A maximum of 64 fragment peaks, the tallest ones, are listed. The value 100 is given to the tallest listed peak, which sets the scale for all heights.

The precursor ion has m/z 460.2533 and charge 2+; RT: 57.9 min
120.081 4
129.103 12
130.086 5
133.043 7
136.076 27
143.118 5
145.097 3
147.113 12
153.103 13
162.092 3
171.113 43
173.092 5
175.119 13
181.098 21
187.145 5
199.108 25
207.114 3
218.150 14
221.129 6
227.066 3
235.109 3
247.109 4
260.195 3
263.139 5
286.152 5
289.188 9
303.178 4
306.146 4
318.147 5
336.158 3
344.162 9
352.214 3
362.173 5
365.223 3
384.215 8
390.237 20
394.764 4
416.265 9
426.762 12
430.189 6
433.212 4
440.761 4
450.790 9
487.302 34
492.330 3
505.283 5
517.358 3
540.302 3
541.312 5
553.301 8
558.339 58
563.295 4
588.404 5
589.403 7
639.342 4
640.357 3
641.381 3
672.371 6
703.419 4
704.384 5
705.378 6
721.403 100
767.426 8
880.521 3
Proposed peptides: {"(+26)-ATYAALQR": 0.85}
Modifications: an acetaldehyde adduct on the N-terminus
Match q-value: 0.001
Protein match: Small ribosomal subunit protein uS5 (rps-2, P51403)
Species: Caenorhabditis elegans
Measured neutral mass: 918.492 Da
Order not shown by the fragments: A1-T2
What each peak is: 136.08 = imm(Y); 171.11 = a2; 175.12 = y1; 181.10 = b2-18; 199.11 = b2; 207.11 = YA-28 internal; 235.11 = YA internal; 286.15 = y2-17; 303.18 = y2; 306.15 = YAA internal; 318.15 = TYA-18 internal; 336.16 = TYA internal; 344.16 = b3-18; 362.17 = b3; 416.27 = y3; 433.21 = b4; 487.30 = y4; 541.31 = y5-17; 558.34 = y5; 704.38 = y6-17; 721.40 = y6

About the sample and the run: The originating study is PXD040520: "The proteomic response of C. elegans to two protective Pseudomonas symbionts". The sample was taken from Caenorhabditis elegans. Protein digestion was performed with trypsin. Spectra from Orbitrap Fusion Lumos, fragmentation method HCD.